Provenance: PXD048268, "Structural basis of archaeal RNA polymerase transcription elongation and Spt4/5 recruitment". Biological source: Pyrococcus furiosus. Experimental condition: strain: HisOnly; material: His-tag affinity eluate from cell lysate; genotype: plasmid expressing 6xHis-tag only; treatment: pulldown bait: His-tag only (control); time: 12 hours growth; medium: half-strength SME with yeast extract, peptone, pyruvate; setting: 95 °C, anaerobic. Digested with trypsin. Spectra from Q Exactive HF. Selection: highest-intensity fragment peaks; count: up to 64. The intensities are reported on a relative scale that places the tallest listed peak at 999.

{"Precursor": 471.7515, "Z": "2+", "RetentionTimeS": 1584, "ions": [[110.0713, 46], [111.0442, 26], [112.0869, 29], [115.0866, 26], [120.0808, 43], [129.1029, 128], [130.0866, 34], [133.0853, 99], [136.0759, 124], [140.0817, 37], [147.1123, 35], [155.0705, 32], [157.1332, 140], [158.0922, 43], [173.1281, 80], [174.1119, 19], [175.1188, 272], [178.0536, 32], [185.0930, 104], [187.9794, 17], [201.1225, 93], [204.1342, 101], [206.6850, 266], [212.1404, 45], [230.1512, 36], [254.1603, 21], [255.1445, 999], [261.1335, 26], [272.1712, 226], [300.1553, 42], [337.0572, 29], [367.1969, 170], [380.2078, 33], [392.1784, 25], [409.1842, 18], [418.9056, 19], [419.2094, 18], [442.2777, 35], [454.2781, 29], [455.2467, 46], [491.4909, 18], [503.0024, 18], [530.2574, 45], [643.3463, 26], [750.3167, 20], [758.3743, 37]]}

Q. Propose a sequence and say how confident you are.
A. LADLYYGK
Confidence: 99%

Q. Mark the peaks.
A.
147.1123  y1
204.1342  y2
367.1969  y3
530.2574  y4
643.3463  y5
758.3743  y6
300.1553  b3
129.1029  y1-18
130.0866  y1-17
157.1332  a2
136.0759  imm. Y

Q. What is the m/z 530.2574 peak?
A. The peak at m/z 530.2574 comes from y4, that is, the last 4 residues (YYGK), charge 1+.

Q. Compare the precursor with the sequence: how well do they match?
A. theoretical_mz=471.7502; error=+2.8 ppm.

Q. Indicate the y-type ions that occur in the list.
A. y1, y2, y3, y4, y5 and y6.

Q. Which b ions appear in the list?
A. b3.